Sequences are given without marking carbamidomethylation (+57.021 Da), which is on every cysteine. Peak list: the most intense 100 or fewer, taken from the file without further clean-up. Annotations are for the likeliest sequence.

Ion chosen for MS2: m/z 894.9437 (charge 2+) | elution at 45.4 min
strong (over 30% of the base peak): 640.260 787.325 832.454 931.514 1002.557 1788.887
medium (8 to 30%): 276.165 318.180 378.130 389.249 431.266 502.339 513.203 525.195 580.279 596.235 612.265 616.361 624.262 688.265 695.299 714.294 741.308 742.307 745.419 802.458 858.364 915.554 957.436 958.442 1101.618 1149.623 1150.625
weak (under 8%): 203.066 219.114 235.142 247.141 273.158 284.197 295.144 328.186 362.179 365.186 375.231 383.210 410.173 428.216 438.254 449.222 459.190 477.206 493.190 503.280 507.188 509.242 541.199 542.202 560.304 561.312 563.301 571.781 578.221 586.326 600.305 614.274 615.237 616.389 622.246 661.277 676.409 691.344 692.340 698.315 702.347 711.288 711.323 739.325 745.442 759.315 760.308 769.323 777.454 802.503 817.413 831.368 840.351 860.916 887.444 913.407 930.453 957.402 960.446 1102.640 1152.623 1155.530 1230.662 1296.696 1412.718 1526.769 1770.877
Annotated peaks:
219.114,FA internal
235.142,a2
276.165,y2
295.144,FF internal
318.180,FAV internal
378.130,DDF internal
389.249,y3
410.173,DFF internal
493.190,b4
502.339,y4
525.195,DDFF internal
612.265,a5
622.246,b5-H2O
640.260,b5
745.419,y6
769.323,b6-H2O
787.325,b6
832.454,y7
840.351,b7-H2O
858.364,b7
931.514,y8
957.436,b8
958.442,b8 isotope
1002.557,y9
1149.623,y10
1150.625,y10 isotope
1296.696,y11
1526.769,y13
1788.887,p
Proposed peptides:
- VYDDFFAVSQDLITR - confident
Mods: none
Molecular formula: C82H121N19O26
Theoretical neutral mass: 1787.8730 Da
Order taken from the database: V1-Y2, Q10-D11, T14-R15

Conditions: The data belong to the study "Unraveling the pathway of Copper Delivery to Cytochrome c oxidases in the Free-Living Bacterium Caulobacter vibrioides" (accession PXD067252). Biological source: Caulobacter vibrioides NA1000. Sample conditions: strain: NA1000; material: whole cells. Digestion protease: trypsin. Which instrument? timsTOF Pro.